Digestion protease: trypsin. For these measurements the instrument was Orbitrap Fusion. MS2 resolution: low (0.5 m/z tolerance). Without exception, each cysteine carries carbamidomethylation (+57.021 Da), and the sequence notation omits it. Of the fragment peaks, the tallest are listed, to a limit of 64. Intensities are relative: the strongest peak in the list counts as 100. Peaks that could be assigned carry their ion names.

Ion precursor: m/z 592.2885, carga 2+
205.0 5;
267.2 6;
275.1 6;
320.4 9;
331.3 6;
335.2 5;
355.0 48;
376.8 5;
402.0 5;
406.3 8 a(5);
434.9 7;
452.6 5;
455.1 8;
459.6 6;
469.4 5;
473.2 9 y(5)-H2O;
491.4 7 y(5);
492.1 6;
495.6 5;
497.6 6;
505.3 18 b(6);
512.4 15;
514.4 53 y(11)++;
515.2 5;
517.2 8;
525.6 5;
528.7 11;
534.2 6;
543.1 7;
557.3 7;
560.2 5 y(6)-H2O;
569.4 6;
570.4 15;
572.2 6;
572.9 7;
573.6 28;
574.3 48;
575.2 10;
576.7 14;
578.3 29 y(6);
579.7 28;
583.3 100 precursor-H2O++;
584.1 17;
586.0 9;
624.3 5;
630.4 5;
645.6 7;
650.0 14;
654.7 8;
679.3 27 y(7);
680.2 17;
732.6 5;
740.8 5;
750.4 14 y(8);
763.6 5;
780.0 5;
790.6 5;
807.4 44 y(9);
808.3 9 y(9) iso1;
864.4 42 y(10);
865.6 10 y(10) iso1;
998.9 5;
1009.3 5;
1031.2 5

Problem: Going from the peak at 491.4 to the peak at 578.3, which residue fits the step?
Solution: A residue mass of 87.0, that of serine (S), matches the observed gap of 86.9.

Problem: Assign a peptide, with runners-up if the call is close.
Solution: VGYGGATSTGASR 0.99

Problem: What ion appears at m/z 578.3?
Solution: The peak at m/z 578.3 belongs to y(6), i.e. the last 6 residues (STGASR), charge 1+.

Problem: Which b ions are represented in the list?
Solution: b6.

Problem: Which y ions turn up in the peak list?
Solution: y5, y6, y7, y8, y9, y10 and y11.